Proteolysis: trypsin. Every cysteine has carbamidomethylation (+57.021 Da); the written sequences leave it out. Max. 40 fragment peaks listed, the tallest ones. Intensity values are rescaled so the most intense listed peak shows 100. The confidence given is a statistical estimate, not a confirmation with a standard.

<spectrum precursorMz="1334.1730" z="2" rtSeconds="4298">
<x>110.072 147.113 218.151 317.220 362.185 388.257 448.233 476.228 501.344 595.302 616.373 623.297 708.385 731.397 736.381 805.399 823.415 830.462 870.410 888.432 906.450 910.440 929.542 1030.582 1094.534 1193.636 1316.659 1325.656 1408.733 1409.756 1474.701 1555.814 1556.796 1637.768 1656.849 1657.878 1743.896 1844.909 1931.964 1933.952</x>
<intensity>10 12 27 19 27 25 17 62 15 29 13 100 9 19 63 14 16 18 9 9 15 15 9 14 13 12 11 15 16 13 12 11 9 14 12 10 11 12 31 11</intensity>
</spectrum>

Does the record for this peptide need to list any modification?
Yes. Modification list: cyclisation to pyroglutamate on the N-terminus.

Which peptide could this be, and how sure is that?
[-17.0265]-QIHNFISTSTFSQYTVVDDIAVAK
Estimated probability: 0.99

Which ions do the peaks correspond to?
- y1 +K, 147.113
- y2 +A, 218.151
- y3 +V, 317.220
- y4 +A, 388.257
- y5 +I, 501.344
- y6 +D, 616.373
- y7 +D, 731.397
- y8 +V, 830.462
- y9 +V, 929.542
- y10 +T, 1030.582
- y11 +Y, 1193.636
- y13 +SQ, 1408.733
- y14 +F, 1555.814
- y15 +T, 1656.849
- y16 +S, 1743.896
- y18 +ST, 1931.964
- b3 +[-17.0265]-QIH, 362.185
- b4 +N, 476.228
- b5 +F, 623.297
- b6 +I, 736.381
- b7 +S, 823.415
- b13, 1474.701
- b14 +Y, 1637.768
- b7-H2O, 805.399
- b8-H2O, 906.450
- b10-H2O, 1094.534
- b16-H2O^2, 910.440
- a4, 448.233
- a5, 595.302
- a6, 708.385
- precursor-NH3^2, 1325.656
- H immonium, 110.072